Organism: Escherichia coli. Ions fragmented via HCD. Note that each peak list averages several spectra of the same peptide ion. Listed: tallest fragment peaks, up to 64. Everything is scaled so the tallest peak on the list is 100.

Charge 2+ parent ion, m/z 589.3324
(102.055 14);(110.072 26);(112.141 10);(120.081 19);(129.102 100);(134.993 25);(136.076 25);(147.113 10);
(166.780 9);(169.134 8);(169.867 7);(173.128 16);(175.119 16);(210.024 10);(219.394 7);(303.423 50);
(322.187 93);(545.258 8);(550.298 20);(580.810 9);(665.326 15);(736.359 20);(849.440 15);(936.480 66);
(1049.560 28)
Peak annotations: y2 at 322.187 | y8 at 936.480 | y9 at 1049.560 | y4 at 550.298 | y6 at 736.359 | imm F at 120.081 | y1 at 175.119 | y5 at 665.326 | y7 at 849.440 | precursor-NH3 2+ at 580.810
Best hit: KLSLADIDFR [confident]
PTMs: none | Formula: C53H88N14O16 | Monoisotopic mass: 1176.6503 Da | Explained intensity: 48% | Backbone bonds with an ion: 8 of 9 | Order not shown by the fragments: I7-D8